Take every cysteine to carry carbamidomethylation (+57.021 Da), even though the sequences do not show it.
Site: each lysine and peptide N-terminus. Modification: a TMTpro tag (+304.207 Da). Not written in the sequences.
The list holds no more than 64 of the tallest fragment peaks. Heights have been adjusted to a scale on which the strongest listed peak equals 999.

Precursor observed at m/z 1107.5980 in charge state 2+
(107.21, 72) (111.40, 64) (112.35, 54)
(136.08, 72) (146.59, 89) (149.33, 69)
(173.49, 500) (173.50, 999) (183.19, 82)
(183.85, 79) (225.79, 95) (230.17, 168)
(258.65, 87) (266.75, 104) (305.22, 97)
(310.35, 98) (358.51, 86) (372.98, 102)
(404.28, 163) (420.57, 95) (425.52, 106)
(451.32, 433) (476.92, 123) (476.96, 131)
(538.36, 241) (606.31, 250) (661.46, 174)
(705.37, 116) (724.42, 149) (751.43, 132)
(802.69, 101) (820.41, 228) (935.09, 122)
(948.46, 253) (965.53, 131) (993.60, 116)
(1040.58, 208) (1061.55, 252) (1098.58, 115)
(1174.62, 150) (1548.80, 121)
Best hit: GEDVDQLITCIQSK, almost certain, 99%
Modifications: only the fixed ones
Calculated monoisotopic mass: 2213.1859 Da
Precursor error: -2.0 ppm
Explained intensity: 34%
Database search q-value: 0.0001
Precursor neutral mass: 2213.181 Da
Residues the ladder does not order: G1-D3, T9-I11
Peak identities:
(107.21, 72) [?] (111.40, 64) [?] (112.35, 54) [?]
(136.08, 72) [?] (146.59, 89) [?] (149.33, 69) [?]
(173.49, 500) [?] (173.50, 999) [?] (183.19, 82) [?]
(183.85, 79) [?] (225.79, 95) [?] (230.17, 168) [?]
(258.65, 87) [?] (266.75, 104) [?] (305.22, 97) [cleaved tag]
(310.35, 98) [?] (358.51, 86) [?] (372.98, 102) [?]
(404.28, 163) [?] (420.57, 95) [?] (425.52, 106) [?]
(451.32, 433) [y1] (476.92, 123) [?] (476.96, 131) [?]
(538.36, 241) [y2] (606.31, 250) [b3] (661.46, 174) [?]
(705.37, 116) [b4] (724.42, 149) [?] (751.43, 132) [?]
(802.69, 101) [?] (820.41, 228) [b5] (935.09, 122) [?]
(948.46, 253) [b6] (965.53, 131) [?] (993.60, 116) [?]
(1040.58, 208) [y6] (1061.55, 252) [b7] (1098.58, 115) [?]
(1174.62, 150) [b8] (1548.80, 121) [b11]

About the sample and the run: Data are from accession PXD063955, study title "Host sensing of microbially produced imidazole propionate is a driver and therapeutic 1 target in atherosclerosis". Organism of origin: Mus musculus. Proteins were proteolysed with trypsin. The instrument was Orbitrap Fusion, and the fragmentation method was HCD.